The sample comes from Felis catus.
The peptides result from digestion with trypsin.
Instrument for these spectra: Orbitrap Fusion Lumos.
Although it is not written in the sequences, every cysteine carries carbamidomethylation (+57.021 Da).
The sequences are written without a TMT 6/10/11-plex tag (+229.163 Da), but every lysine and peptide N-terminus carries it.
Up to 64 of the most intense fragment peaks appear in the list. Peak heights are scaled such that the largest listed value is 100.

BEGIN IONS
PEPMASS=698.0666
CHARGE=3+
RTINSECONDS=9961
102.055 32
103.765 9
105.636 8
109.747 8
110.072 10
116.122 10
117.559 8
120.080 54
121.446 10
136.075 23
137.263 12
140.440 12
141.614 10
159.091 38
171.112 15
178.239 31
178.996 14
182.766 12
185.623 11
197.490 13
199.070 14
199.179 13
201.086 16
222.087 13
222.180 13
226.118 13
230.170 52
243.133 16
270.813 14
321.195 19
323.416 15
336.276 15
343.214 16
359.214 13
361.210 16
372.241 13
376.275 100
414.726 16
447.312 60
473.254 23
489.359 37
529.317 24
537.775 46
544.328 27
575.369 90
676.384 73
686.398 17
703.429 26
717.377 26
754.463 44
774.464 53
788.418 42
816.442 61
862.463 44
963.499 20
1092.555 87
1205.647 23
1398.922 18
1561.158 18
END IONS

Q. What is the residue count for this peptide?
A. Peptide length = 15 residues.

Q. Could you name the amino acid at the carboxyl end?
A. Lysine, written K.

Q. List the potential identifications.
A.
1) EVAFWTELLAQGAAK | 0.99

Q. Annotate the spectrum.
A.
102.055  immonium E
120.080  immonium F
159.091  immonium W
171.112  internal VA
230.170  cleaved tag
243.133  internal EL
359.214  b1
376.275  y1
447.312  y2
529.317  b3
575.369  y4
676.384  b4
686.398  y5-NH3
703.429  y5
774.464  y6
862.463  b5
1092.555  b7
1205.647  b8